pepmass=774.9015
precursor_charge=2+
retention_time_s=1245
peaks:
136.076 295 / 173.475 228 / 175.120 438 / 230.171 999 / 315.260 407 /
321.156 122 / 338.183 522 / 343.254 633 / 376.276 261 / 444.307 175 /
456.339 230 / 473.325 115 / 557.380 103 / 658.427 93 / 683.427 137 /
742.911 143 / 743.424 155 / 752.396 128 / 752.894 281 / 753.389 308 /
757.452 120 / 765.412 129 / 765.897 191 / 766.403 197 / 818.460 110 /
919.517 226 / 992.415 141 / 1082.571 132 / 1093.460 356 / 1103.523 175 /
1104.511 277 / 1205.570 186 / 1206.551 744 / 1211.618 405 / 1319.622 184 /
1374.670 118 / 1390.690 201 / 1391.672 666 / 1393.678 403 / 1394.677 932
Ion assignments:
- imm Y, 136.076
- y1, 175.120
- intact tag, 230.171
- a1, 315.260
- y2-17, 321.156
- y2, 338.183
- b1, 343.254
- b2, 456.339
- b3, 557.380
- b4, 658.427
- precursor-18^2+, 765.897
- precursor-18^2+ isotope, 766.403
- b5, 818.460
- b6, 919.517
- y7, 992.415
- b7, 1082.571
- y8, 1093.460
- y9, 1206.551
- b8, 1211.618
- b9, 1374.670
Possible sequences:
1) [+229.1629]-ILTTC[+57.0215]TYEYR [almost certain, 99%]
Monoisotopic mass: 1547.7857 Da
Intensity explained: 55%
Species: Chlamydomonas reinhardtii
Precursor neutral mass: 1547.788 Da
Order taken from the database: none

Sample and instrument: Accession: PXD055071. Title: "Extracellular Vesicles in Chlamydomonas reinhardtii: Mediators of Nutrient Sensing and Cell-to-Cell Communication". The sample was taken from Chlamydomonas reinhardtii. The sample: material: extracellular vesicles from culture medium. Proteolysis: trypsin. Fragmentation: HCD; instrument: Orbitrap Fusion.